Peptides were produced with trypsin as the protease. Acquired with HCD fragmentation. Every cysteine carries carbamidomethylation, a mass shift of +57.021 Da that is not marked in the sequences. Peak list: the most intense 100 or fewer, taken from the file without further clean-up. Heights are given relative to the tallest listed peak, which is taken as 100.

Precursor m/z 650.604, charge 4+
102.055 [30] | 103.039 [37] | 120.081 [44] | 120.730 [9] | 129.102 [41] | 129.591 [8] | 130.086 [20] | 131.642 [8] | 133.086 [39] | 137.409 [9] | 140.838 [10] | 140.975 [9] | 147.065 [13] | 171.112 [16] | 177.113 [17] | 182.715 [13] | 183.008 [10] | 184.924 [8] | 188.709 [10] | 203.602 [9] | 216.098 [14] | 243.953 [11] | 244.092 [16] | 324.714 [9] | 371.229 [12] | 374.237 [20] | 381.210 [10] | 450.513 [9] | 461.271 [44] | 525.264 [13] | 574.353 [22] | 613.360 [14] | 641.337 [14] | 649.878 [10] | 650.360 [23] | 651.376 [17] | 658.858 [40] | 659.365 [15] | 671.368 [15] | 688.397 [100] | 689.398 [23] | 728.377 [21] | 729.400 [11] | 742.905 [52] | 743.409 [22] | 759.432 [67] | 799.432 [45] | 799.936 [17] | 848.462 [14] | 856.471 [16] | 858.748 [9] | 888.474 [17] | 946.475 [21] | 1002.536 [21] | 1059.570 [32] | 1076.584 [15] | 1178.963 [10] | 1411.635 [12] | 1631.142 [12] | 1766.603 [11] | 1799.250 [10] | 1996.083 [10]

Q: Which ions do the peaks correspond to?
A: {"374.24": "y3+ +NLK", "461.27": "y4+ +S", "574.35": "y5+ +L", "688.40": "y6+ +N", "759.43": "y7+ +A", "888.47": "y8+ +E", "1002.54": "y9+ +N", "171.11": "b1+ +[Acetyl]-K", "371.23": "b3+ +IS", "613.36": "b5+ +EL", "728.38": "b6+ +D", "799.43": "b7+ +A", "946.48": "b8+ +F", "1059.57": "b9+ +L", "658.86": "b11++ +KE", "742.91": "b13++ +PA", "856.47": "b15++ +LN", "129.10": "y1-H2O+", "130.09": "y1-NH3+", "671.37": "y6-NH3+", "177.11": "b3-H2O++", "216.10": "NE-CO internal", "244.09": "NE internal", "525.26": "PALNE internal", "102.06": "immonium E", "120.08": "immonium F", "659.37": "b11++ iso1", "689.40": "y6+ iso1", "743.41": "b13++ iso1"}

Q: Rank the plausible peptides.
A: [Acetyl]-KISELDAFLKEPALNEANLSNLK 0.99